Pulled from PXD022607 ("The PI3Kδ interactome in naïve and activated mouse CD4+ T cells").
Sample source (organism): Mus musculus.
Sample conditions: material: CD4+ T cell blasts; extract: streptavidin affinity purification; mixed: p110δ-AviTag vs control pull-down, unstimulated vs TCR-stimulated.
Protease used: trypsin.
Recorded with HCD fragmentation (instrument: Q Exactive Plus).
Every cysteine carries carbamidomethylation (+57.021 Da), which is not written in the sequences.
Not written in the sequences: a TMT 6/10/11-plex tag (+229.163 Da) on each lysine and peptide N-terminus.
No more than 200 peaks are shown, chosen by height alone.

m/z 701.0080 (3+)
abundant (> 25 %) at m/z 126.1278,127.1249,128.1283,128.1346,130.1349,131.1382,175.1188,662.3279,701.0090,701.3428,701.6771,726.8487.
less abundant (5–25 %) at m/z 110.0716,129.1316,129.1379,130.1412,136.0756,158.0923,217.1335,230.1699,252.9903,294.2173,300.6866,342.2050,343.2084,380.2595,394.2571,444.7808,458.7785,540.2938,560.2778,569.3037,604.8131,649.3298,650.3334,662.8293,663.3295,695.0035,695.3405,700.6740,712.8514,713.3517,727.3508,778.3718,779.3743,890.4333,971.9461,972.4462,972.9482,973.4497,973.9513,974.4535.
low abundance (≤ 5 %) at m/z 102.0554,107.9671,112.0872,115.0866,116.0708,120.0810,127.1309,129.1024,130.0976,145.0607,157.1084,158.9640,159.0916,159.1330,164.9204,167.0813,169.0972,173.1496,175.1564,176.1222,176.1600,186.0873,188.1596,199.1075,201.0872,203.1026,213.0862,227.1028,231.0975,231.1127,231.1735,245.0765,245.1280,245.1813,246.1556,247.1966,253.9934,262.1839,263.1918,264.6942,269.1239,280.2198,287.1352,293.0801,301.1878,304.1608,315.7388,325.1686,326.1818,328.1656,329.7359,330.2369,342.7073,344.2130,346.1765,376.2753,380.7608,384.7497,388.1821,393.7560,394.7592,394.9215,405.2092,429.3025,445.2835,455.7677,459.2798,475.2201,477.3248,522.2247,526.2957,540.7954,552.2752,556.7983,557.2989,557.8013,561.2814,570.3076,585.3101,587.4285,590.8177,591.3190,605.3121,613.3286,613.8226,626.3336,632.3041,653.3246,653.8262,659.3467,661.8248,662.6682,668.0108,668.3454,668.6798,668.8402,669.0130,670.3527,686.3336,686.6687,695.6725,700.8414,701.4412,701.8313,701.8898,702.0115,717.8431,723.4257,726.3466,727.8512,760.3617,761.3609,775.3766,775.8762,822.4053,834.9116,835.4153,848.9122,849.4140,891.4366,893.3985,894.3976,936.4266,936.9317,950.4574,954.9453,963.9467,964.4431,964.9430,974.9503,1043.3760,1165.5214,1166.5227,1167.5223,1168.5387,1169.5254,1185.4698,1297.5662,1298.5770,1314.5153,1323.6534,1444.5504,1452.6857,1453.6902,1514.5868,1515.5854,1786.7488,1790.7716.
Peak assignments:
102.0554  Imm-E
112.0872  Imm-R-NH3
120.0810  Imm-F
126.1278  reporter ion
127.1249  reporter ion
127.1309  reporter ion
128.1283  reporter ion
128.1346  reporter ion
129.1316  reporter ion
129.1379  reporter ion
130.1349  reporter ion
130.1412  reporter ion
131.1382  reporter ion
157.1084  y1-H2O+
158.0923  y1-NH3+
175.1188  y1+
176.1222  y1+ M+1
199.1075  internal EP-CO
201.0872  internal AE
203.1026  internal TE-CO
213.0862  internal TE-H2O
217.1335  internal PF-CO
227.1028  internal EP
230.1699  tag ion
231.0975  internal TE
231.1735  tag ion M+1
245.0765  internal ED
245.1280  internal PF
287.1352  y2-NH3+
293.0801  internal EM[+31.9898]
294.2173  b1++
304.1608  y2+
325.1686  y5++
328.1656  internal PFT-H2O
329.7359  b2++
330.2369  b2++ M+1
346.1765  internal PFT
388.1821  y3-NH3+
394.2571  b3++
394.7592  b3++ M+1
405.2092  y3+
458.7785  b4++
459.2798  b4++ M+1
475.2201  internal EPFT
540.2938  b5++
540.7954  b5++ M+1
552.2752  y4+
587.4285  b1+
604.8131  b6++
605.3121  b6++ M+1
632.3041  y5-NH3+
649.3298  y5+
650.3334  y5+ M+1
653.3246  b7-H2O++
653.8262  b7-H2O++ M+1
662.3279  b7++
662.8293  b7++ M+1
663.3295  b7++ M+2
695.0035  parent-H2O+++
695.3405  parent-H2O+++ M+1
695.6725  parent-H2O+++ M+2
701.0090  parent+++
701.3428  parent+++ M+1
701.6771  parent+++ M+2
702.0115  parent+++ M+3
717.8431  b8-H2O++
726.8487  b8++
727.3508  b8++ M+1
727.8512  b8++ M+2
760.3617  y6-H2O+
761.3609  y6-H2O+ M+1
775.3766  b9++
775.8762  b9++ M+1
778.3718  y6+
779.3743  y6+ M+1
848.9122  b10++
849.4140  b10++ M+1
890.4333  b11-H2O++
893.3985  y7+
894.3976  y7+ M+1
954.9453  b12-H2O++
963.9467  b12++
964.4431  b12++ M+1
964.9430  b12++ M+2
1185.4698  y9+
1314.5153  y10+
1323.6534  b7+
1452.6857  b8+
1453.6902  b8+ M+1
1514.5868  y12+
1515.5854  y12+ M+1
Top hit: KAEEM[+31.9898]EDEPFTER, 0.90
PTMs: dioxidation on M5
Formula: C83[13C]8H143N19[15N]2O33S
Error: -3.1 ppm
Share of listed intensity explained: 72%
Bonds covered: 12 of 12
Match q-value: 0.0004
Measured neutral mass: 2100.002 Da